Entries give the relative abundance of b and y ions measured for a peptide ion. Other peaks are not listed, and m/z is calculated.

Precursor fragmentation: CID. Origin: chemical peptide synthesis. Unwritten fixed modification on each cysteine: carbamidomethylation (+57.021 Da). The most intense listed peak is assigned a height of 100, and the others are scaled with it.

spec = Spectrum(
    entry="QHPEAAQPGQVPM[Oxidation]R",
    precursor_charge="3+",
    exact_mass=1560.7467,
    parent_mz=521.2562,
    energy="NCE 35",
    ms2={210.107: (3.00, "y3²⁺"), 259.641: (1.00, "y4²⁺"), 317.651: (8.00, "b6²⁺"), 323.671: (2.00, "y5²⁺"), 381.680: (38.99, "b7²⁺"), 400.708: (100.00, "y7²⁺"), 419.207: (27.00, "y3"), 430.206: (3.00, "b8²⁺"), 458.717: (8.00, "b9²⁺"), 464.737: (4.00, "y8²⁺"), 492.220: (2.00, "b4"), 500.256: (9.00, "y9²⁺"), 563.257: (12.00, "b5"), 572.281: (37.01, "b11²⁺"), 634.294: (11.00, "b6"), 646.334: (9.00, "y5"), 648.822: (2.00, "y12²⁺"), 694.325: (2.00, "b13²⁺"), 703.356: (4.00, "y6"), 762.353: (50.00, "b7"), 800.408: (52.00, "y7")}
)

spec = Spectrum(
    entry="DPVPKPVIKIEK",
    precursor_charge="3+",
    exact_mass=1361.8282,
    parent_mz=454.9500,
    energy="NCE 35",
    ms2={213.087: (3.33, "b2"), 312.155: (16.66, "b3"), 389.239: (6.67, "y3"), 413.773: (6.67, "y7²⁺"), 477.821: (3.33, "y8²⁺"), 517.334: (13.33, "y4"), 526.347: (100.00, "y9²⁺"), 575.882: (16.66, "y10²⁺"), 608.869: (6.67, "b11²⁺"), 826.540: (26.67, "y7")}
)

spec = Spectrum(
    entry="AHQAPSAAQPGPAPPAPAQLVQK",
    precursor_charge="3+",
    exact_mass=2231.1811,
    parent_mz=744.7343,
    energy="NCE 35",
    ms2={367.683: (2.00, "b8²⁺"), 374.240: (1.00, "y3"), 408.199: (2.00, "b4"), 431.712: (1.00, "b9²⁺"), 480.238: (2.00, "b10²⁺"), 487.324: (2.00, "y4"), 508.749: (2.00, "b11²⁺"), 524.811: (81.01, "y10²⁺"), 557.275: (4.00, "b12²⁺"), 592.284: (26.00, "b6"), 608.856: (8.00, "y12²⁺"), 641.320: (7.00, "b14²⁺"), 663.321: (3.00, "b7"), 686.420: (100.00, "y6"), 689.847: (2.00, "b15²⁺"), 725.365: (10.00, "b16²⁺"), 734.358: (6.00, "b8"), 783.472: (6.00, "y7"), 785.441: (1.00, "y16²⁺"), 854.509: (1.00, "y8"), 862.417: (43.99, "b9"), 864.476: (4.00, "y18²⁺"), 873.440: (2.00, "b19²⁺"), 913.002: (3.00, "y19²⁺"), 929.982: (5.00, "b20²⁺"), 951.562: (6.00, "y9"), 959.469: (1.00, "b10"), 979.516: (9.00, "b21²⁺"), 1012.550: (2.00, "y21²⁺"), 1016.491: (6.00, "b11"), 1043.545: (4.00, "b22²⁺"), 1048.615: (37.01, "y10"), 1119.652: (1.00, "y11"), 1184.581: (26.00, "b13"), 1216.705: (5.00, "y12"), 1273.726: (2.00, "y13"), 1370.779: (2.00, "y14")}
)

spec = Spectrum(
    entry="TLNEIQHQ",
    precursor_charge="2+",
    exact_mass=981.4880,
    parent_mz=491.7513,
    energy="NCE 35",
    ms2={147.076: (1.00, "y1"), 215.139: (27.00, "b2"), 284.135: (15.00, "y2"), 329.182: (3.00, "b3"), 384.685: (18.01, "y6²⁺"), 412.194: (14.00, "y3"), 441.227: (7.00, "y7²⁺"), 458.225: (12.00, "b4"), 525.278: (17.00, "y4"), 571.309: (7.00, "b5"), 654.321: (13.00, "y5"), 699.367: (7.00, "b6"), 768.363: (100.00, "y6"), 836.426: (6.00, "b7")}
)

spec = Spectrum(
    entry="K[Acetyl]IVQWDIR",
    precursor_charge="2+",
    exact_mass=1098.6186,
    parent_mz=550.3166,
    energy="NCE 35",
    ms2={175.119: (3.00, "y1"), 256.166: (43.99, "b4²⁺"), 284.197: (32.01, "b2"), 288.203: (42.99, "y2"), 383.265: (22.00, "b3"), 403.230: (13.00, "y3"), 511.324: (13.00, "b4"), 589.309: (26.00, "y4"), 697.403: (8.00, "b5"), 717.368: (43.99, "y5"), 812.430: (35.01, "b6"), 816.436: (100.00, "y6"), 925.514: (5.00, "b7"), 929.520: (3.00, "y7")}
)

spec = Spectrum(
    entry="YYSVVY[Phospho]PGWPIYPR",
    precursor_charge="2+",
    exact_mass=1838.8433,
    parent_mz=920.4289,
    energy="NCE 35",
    ms2={272.172: (2.00, "y2"), 327.134: (2.00, "b2"), 414.166: (2.00, "b3"), 435.235: (5.00, "y3"), 513.234: (1.00, "b4"), 612.303: (3.00, "b5"), 645.372: (83.98, "y5"), 664.315: (2.00, "y10²⁺"), 713.850: (3.00, "y11²⁺"), 757.366: (7.00, "y12²⁺"), 831.451: (3.00, "y6"), 855.332: (39.99, "b6"), 888.473: (3.00, "y7"), 985.525: (100.00, "y8"), 1009.407: (2.00, "b8"), 1195.486: (48.00, "b9"), 1228.555: (28.00, "y9"), 1327.624: (16.00, "y10"), 1405.623: (5.00, "b11"), 1426.692: (2.00, "y11"), 1513.724: (2.00, "y12"), 1568.686: (8.00, "b12")}
)

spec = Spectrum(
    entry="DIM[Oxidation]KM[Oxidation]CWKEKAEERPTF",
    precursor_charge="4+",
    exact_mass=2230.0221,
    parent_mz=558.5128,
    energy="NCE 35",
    ms2={229.118: (4.35, "b2"), 520.288: (8.70, "y4"), 528.240: (8.70, "b12³⁺"), 576.601: (17.40, "y13³⁺"), 617.825: (13.05, "y10²⁺"), 619.299: (30.44, "y14³⁺"), 623.288: (4.35, "b14³⁺"), 649.330: (17.40, "y5"), 668.311: (100.00, "y15³⁺"), 689.322: (4.35, "b16³⁺"), 691.817: (8.70, "b10²⁺"), 710.865: (8.70, "y11²⁺"), 778.373: (8.70, "y6"), 790.880: (4.35, "y12²⁺"), 849.410: (8.70, "y7"), 864.398: (4.35, "y13²⁺")}
)

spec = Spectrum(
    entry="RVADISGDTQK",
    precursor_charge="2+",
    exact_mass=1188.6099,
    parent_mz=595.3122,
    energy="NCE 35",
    ms2={256.177: (3.00, "b2"), 275.171: (3.00, "y2"), 327.214: (5.00, "b3"), 376.219: (46.00, "y3"), 442.241: (83.98, "b4"), 458.230: (13.00, "b9²⁺"), 491.246: (3.00, "y4"), 548.267: (5.00, "y5"), 555.325: (23.00, "b5"), 635.299: (9.00, "y6"), 642.357: (15.00, "b6"), 699.378: (9.00, "b7"), 748.384: (54.00, "y7"), 814.405: (100.00, "b8"), 863.411: (3.00, "y8"), 915.453: (20.00, "b9"), 934.448: (3.00, "y9"), 1033.516: (4.00, "y10"), 1043.512: (31.01, "b10")}
)

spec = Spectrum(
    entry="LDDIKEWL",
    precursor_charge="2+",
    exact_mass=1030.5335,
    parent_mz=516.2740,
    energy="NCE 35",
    ms2={229.118: (37.01, "b2"), 288.163: (2.00, "y4²⁺"), 293.166: (1.00, "b5²⁺"), 318.181: (7.00, "y2"), 344.145: (25.00, "b3"), 344.705: (3.00, "y5²⁺"), 402.219: (4.00, "y6²⁺"), 447.224: (2.00, "y3"), 450.727: (62.01, "b7²⁺"), 457.229: (17.00, "b4"), 459.732: (9.00, "y7²⁺"), 575.319: (43.99, "y4"), 585.324: (3.00, "b5"), 688.403: (18.01, "y5"), 714.367: (11.00, "b6"), 803.430: (100.00, "y6"), 900.446: (49.00, "b7"), 918.457: (20.00, "y7")}
)

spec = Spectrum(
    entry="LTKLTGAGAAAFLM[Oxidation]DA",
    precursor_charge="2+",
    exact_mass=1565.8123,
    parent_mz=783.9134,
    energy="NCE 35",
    ms2={343.234: (12.77, "b3"), 371.727: (1.06, "b8²⁺"), 456.318: (21.28, "b4"), 465.201: (2.13, "y4"), 478.282: (1.06, "b11²⁺"), 551.816: (3.19, "b12²⁺"), 557.366: (40.43, "b5"), 608.358: (4.25, "b13²⁺"), 612.270: (5.32, "y5"), 614.387: (20.21, "b6"), 676.848: (18.09, "y14²⁺"), 681.876: (9.58, "b14²⁺"), 683.307: (74.46, "y6"), 685.424: (61.72, "b7"), 727.371: (15.95, "y15²⁺"), 739.390: (100.00, "b15²⁺"), 742.446: (25.54, "b8"), 754.344: (42.55, "y7"), 813.483: (47.88, "b9"), 825.381: (12.77, "y8"), 882.403: (54.25, "y9"), 884.520: (80.86, "b10"), 953.440: (20.21, "y10"), 955.557: (4.25, "b11"), 1010.461: (84.03, "y11"), 1102.625: (3.19, "b12"), 1111.509: (31.91, "y12"), 1224.593: (23.40, "y13"), 1352.688: (7.45, "y14")}
)

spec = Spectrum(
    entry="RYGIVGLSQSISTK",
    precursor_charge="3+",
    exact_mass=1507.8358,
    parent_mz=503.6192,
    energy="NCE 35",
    ms2={248.160: (10.81, "y2"), 295.176: (5.40, "b5²⁺"), 323.687: (16.21, "b6²⁺"), 332.187: (5.40, "y6²⁺"), 335.193: (75.68, "y3"), 375.703: (37.84, "y7²⁺"), 380.229: (100.00, "b7²⁺"), 423.745: (64.84, "b8²⁺"), 432.245: (18.92, "y8²⁺"), 448.277: (35.13, "y4"), 460.756: (32.42, "y9²⁺"), 487.775: (27.03, "b9²⁺"), 490.277: (37.84, "b4"), 510.290: (2.70, "y10²⁺"), 531.291: (37.84, "b10²⁺"), 535.309: (54.05, "y5"), 587.833: (97.31, "b11²⁺"), 589.346: (54.05, "b5"), 631.349: (37.84, "b12²⁺"), 646.367: (43.24, "b6"), 663.367: (48.66, "y6"), 681.872: (13.51, "b13²⁺"), 750.399: (72.95, "y7"), 759.451: (32.42, "b7"), 846.483: (5.40, "b8"), 863.483: (2.70, "y8"), 920.505: (8.11, "y9")}
)

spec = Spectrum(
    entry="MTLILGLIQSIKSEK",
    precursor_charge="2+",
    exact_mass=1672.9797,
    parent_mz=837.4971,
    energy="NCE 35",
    ms2={276.155: (2.00, "y2"), 346.180: (11.00, "b3"), 363.187: (14.00, "y3"), 459.264: (11.00, "b4"), 491.282: (12.00, "y4"), 551.827: (3.00, "y10²⁺"), 572.348: (5.00, "b5"), 604.366: (6.00, "y5"), 608.369: (9.00, "y11²⁺"), 629.369: (9.00, "b6"), 656.407: (2.00, "b12²⁺"), 664.911: (14.00, "y12²⁺"), 691.398: (22.00, "y6"), 699.923: (1.00, "b13²⁺"), 721.453: (17.00, "y13²⁺"), 742.453: (14.00, "b7"), 764.444: (2.00, "b14²⁺"), 771.977: (8.00, "y14²⁺"), 819.457: (33.01, "y7"), 855.537: (6.00, "b8"), 932.541: (40.99, "y8"), 983.596: (4.00, "b9"), 1045.625: (18.99, "y9"), 1070.628: (4.00, "b10"), 1102.647: (100.00, "y10"), 1183.712: (2.00, "b11"), 1215.731: (49.00, "y11"), 1311.807: (2.00, "b12"), 1328.815: (7.00, "y12"), 1398.839: (3.00, "b13"), 1441.899: (2.00, "y13"), 1527.881: (6.00, "b14")}
)